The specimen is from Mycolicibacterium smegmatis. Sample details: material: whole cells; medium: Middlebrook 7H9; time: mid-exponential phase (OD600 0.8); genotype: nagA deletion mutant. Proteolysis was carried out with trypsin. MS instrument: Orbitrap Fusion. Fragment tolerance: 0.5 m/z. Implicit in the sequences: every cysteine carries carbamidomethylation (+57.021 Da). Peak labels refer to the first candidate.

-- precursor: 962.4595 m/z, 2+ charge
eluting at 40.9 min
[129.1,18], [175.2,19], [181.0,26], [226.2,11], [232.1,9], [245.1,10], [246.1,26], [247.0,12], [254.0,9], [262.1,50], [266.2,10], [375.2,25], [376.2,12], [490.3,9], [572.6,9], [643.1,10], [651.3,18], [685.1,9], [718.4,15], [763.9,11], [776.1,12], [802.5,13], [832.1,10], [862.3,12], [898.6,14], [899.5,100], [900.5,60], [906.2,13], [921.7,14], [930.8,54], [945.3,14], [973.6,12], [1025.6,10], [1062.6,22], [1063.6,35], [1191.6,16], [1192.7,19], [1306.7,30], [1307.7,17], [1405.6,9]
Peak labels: 175.2 y1 +R, 246.1 y2 +A, 802.5 y8, 899.5 y9 +P, 1062.6 y10 +Y, 1191.6 y11 +E, 1306.7 y12 +D, 832.1 y15^2 +IDK, 262.1 b2 +NM[Oxidation], 490.3 b4 +ID, 862.3 b7 +KDE, 1025.6 b8 +Y, 245.1 b2-NH3, 375.2 y3 or b3, 900.5 y9 isotope, 1307.7 y12 isotope
Top candidate: NM[Oxidation]IDKDEYPATAAIEAR
Posterior probability: 99%
Also possible: none close
Modifications: oxidation on M2 | Chemical formula: C81H130N22O30S | Calculated monoisotopic mass: 1922.9044 Da | Explained intensity: 53% | Cleavages seen: 9 of 16 | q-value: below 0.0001 | Order not shown by the fragments: N1-M2, I3-D4, A10-E15